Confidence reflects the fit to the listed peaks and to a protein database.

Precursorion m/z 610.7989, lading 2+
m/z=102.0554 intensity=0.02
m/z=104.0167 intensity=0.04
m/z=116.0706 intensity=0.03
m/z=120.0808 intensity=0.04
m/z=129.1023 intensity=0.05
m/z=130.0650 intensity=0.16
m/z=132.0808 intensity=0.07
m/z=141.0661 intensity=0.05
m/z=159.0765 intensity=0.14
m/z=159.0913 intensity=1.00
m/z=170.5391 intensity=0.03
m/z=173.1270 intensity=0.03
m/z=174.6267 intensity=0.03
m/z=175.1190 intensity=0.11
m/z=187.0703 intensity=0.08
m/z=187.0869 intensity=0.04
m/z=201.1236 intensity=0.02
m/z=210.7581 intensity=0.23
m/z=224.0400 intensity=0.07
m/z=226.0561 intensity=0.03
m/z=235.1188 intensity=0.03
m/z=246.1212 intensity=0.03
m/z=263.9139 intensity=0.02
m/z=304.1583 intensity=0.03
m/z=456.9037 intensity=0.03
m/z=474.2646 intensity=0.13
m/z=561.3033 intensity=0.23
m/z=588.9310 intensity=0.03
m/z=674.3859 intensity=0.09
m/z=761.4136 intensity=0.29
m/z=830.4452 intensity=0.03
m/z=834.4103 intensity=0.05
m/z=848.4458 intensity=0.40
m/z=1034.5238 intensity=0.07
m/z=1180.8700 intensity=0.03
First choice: GEWSSLSGLER (prob. 0.99)
Modified residues: none; Molecular formula: C52H81N15O19; Calculated mass: 1219.5833 Da; Error: -0.1 ppm; Bond coverage: 8 of 10; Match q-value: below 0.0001; From protein: Betaine aldehyde dehydrogenase (gbsA, P71016); Taxon: Bacillus subtilis; Precursor neutral mass: 1219.583 Da; Stretches of unproven order: G1-E2, G8-L9
What each peak is:
imm. E: 102.0554
a2: 159.0765
imm. W: 159.0913
internal SL-CO: 173.1270
y1: 175.1190
b2: 187.0703
internal SL: 201.1236
y2: 304.1583
y4: 474.2646
y5: 561.3033
y6: 674.3859
y7: 761.4136
y8-H2O: 830.4452
y8: 848.4458
y9: 1034.5238

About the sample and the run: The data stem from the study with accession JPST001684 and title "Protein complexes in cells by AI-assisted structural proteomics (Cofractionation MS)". The sample is from Bacillus subtilis subsp. subtilis str. 168. The sample: strain: 168. Digestion of the proteins employed trypsin. Measurements were performed with Q Exactive as the instrument.